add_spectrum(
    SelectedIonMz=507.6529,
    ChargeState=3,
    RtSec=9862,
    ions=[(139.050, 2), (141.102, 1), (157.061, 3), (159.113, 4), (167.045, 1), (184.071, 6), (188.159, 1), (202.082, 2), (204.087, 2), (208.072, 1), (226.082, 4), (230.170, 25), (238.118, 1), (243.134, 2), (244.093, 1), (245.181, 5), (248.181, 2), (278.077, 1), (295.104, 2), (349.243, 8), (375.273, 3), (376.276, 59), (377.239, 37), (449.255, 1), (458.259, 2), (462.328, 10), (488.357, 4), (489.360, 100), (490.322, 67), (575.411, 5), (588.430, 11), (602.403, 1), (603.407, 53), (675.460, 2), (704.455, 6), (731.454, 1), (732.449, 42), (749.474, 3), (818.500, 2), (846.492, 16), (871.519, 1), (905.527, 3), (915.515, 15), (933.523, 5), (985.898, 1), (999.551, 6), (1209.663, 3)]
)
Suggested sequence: (tmt)-FLLENSVLK(tmt)
Confidence in the match: 99%
Competing matches: none found
Modified residues: a TMT 6/10/11-plex tag on the N-terminus and a TMT 6/10/11-plex tag on K9
Mass error: -0.7 ppm
Share of listed intensity explained: 91%
Backbone bonds with an ion: 8 of 8
Protein match: Geranylgeranyl transferase type-2 subunit alpha (RABGGTA, Q92696)
Organism: Homo sapiens
Observed mass: 1519.937 Da
Residues the ladder does not order: none
Labelled peaks:
- 376.276: y1 +K(tmt)
- 489.360: y2 +L
- 245.181: y2(2+)
- 588.430: y3 +V
- 675.460: y4 +S
- 377.239: b1 +(tmt)-F
- 490.322: b2 +L
- 603.407: b3 +L
- 732.449: b4 +E
- 846.492: b5 +N
- 933.523: b6 +S
- 915.515: b6-18
- 349.243: a1
- 462.328: a2
- 575.411: a3
- 704.455: a4
- 818.500: a5
- 905.527: a6
- 184.071: int(NS-18)
- 202.082: int(NS)
- 226.082: int(EN-18)
- 243.134: int(LE)
- 244.093: int(EN)
- 230.170: tag ion

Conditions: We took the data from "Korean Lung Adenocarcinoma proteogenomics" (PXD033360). The sample material stems from Homo sapiens. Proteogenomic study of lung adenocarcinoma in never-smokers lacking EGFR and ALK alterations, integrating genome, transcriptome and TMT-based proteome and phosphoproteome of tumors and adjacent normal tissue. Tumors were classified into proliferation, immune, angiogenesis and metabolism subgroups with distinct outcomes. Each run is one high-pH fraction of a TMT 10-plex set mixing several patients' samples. The sample: material: lung tissue; clinical group: never-smoker lung adenocarcinoma without EGFR or ALK alteration; extract: tryptic peptides, high-pH reversed-phase fraction, global proteome; fraction: 1. Proteins were cut into peptides with trypsin. Instrument = Q Exactive; fragmentation = HCD.